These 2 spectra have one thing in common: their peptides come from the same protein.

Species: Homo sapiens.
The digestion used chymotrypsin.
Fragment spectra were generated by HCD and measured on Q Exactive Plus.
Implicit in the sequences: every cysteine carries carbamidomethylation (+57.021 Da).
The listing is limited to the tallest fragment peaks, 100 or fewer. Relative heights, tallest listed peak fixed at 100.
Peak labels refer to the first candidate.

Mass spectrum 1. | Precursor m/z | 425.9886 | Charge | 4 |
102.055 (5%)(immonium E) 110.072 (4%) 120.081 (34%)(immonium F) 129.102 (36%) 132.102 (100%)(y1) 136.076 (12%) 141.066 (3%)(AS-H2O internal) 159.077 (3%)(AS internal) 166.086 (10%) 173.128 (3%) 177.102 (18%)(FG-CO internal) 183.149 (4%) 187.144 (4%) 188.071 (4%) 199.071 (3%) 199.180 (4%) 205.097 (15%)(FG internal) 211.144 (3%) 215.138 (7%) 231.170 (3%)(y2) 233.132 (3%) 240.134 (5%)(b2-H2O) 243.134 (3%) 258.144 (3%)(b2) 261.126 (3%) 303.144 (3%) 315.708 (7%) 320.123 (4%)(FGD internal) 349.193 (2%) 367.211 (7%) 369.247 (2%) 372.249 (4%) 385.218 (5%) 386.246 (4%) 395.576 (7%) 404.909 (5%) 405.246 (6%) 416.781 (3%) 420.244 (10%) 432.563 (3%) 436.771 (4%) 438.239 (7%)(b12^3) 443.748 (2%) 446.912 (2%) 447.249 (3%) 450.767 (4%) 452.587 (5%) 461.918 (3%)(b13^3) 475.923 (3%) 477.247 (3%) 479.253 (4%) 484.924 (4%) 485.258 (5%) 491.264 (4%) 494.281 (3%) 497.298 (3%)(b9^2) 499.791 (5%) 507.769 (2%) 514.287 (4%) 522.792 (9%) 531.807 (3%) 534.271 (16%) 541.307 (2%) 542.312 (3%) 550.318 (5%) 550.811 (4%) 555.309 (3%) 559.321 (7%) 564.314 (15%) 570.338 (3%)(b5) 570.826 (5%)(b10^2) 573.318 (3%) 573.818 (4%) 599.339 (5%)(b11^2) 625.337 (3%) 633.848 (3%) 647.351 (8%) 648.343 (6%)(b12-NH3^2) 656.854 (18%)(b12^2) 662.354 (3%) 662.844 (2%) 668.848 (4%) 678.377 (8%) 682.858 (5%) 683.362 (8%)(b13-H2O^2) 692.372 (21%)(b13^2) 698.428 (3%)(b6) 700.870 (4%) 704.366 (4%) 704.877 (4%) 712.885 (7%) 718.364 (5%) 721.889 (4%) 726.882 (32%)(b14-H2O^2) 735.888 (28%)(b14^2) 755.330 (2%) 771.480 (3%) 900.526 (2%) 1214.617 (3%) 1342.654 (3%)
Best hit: KEVGRKPPTFGDASVI [99%]

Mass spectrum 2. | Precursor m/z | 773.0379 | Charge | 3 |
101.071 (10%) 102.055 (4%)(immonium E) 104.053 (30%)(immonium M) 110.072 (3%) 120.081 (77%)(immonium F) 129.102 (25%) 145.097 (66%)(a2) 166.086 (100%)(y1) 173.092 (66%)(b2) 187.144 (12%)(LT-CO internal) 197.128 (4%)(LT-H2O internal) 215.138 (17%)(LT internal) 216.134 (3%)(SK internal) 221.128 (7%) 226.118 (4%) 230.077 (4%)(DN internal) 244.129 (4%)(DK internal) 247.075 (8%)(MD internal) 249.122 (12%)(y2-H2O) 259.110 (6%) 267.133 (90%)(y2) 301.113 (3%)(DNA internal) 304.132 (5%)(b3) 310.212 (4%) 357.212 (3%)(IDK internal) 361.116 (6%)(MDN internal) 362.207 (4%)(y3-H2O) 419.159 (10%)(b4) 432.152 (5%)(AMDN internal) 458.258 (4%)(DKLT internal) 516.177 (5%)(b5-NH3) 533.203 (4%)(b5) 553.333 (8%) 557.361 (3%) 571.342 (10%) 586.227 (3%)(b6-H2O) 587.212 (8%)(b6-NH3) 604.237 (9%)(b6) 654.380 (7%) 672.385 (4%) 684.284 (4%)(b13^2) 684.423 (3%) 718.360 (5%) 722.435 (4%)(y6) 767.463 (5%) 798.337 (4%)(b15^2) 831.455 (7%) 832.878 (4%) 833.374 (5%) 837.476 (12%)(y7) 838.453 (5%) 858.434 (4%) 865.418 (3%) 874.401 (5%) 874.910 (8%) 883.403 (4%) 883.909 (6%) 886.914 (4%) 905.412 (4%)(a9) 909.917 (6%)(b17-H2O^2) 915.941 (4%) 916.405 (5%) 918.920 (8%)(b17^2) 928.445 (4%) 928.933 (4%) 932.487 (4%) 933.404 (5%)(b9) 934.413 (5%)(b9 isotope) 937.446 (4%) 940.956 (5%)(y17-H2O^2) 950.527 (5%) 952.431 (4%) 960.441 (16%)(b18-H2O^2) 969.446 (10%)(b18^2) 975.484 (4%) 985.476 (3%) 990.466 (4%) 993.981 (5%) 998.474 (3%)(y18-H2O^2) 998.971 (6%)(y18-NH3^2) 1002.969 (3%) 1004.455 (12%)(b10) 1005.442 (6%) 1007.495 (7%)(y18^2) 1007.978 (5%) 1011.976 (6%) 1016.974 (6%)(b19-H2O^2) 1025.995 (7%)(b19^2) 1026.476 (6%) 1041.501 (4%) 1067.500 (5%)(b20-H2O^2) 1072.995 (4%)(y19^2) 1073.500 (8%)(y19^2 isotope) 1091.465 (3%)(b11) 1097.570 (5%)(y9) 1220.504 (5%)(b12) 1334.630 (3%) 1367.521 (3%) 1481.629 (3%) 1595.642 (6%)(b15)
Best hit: TAMDNASKNASEM(ox)IDKLTLTF [99%]

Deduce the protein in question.
ATP synthase F(1) complex subunit gamma, mitochondrial (ATP5F1C, P36542).

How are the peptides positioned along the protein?
KEVGRKPPTFGDASVI (154-169), TAMDNASKNASEMIDKLTLTF (255-275).

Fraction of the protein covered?
In residues: 37 of 298, or 12%.